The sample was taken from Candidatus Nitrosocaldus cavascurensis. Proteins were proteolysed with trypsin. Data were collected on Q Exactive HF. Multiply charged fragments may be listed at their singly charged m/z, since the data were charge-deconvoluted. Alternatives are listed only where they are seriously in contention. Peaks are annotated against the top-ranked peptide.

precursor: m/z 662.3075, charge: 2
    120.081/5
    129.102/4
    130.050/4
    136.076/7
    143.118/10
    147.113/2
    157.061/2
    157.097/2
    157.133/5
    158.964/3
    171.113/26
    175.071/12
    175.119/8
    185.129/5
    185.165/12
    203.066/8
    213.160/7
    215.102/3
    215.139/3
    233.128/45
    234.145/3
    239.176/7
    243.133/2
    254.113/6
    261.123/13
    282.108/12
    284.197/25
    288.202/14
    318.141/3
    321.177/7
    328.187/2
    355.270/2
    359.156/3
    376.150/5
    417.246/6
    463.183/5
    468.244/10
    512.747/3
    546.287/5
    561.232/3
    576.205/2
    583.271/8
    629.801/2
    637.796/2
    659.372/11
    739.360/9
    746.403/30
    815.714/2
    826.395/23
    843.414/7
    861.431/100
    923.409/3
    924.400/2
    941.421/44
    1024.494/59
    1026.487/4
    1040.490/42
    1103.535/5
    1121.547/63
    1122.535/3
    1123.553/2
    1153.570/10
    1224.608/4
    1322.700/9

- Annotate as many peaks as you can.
  136.076 immonium Y
175.071 a2
175.119 y1
203.066 b2
215.139 internal LE-28
233.128 internal PY-28
243.133 internal LE
261.123 internal PY
282.108 b3-18
288.202 y2
376.150 internal PYN[Deamidated]
417.246 y3
463.183 b4
512.747 y8^2
546.287 y4
659.372 y5
746.403 y6
843.414 y7-18
861.431 y7
1024.494 y8
1103.535 y9-18
1121.547 y9

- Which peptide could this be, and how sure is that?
  DSPYN[Deamidated]SLEELR
Confidence: 0.99

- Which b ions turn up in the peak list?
  b2 and b4.

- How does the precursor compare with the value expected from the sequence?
  Taking 662.3068 as the calculated m/z, the error equals +1.1 ppm.